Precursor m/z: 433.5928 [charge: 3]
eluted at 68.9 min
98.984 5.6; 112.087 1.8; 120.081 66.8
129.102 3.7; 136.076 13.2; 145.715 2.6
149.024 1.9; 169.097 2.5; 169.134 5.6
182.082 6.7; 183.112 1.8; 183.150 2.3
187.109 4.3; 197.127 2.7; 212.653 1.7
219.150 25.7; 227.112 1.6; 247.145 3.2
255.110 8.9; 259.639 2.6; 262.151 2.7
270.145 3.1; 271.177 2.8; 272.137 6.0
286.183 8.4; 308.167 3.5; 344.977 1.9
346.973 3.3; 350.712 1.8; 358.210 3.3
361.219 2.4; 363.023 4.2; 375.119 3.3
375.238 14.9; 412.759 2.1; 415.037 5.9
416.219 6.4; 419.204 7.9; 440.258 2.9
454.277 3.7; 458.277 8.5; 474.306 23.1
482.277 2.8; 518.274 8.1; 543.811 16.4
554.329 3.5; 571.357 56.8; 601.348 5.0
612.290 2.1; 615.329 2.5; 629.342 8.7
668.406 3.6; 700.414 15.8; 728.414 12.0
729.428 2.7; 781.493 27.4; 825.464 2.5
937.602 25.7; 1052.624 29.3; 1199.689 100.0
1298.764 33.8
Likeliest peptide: VFDRPLPVSRL
Confidence: 0.99
Mods: none
Molecular formula: C60H99N17O15
Mass error: +4.5 ppm
Share of listed intensity explained: 78%
Cleavages seen: 8 of 10
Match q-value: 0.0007
Source protein: Proteasome subunit alpha type-1 (PSMA1, P25786)
Protein positions: 98-108
Organism: Homo sapiens
Neutral mass: 1297.757 Da
Assignments:
mz,ion
375.238,y3
474.306,y4
571.357,y5
286.183,y5 2+
781.493,y7
937.602,y8
1052.624,y9
1199.689,y10
247.145,b2
518.274,b4
259.639,b4 2+
615.329,b5
308.167,b5 2+
728.414,b6
825.464,b7
271.177,y2-NH3
358.210,y3-NH3
554.329,y5-NH3
219.150,a2
700.414,a6
1298.764,p
169.097,internal-VS-H2O
169.134,internal-PV-CO
187.109,internal-VS
197.127,internal-PV
272.137,internal-DR
419.204,internal-FDR
482.277,internal-DRPL
112.087,immonium R-NH3
120.081,immonium F

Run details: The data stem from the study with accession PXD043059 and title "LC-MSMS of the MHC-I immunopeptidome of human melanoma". Species sampled: Homo sapiens. Sample details: extract: MHC class I immunoprecipitated peptides. The samples were not digested with a protease. Mass spectrometer used: orbitrap.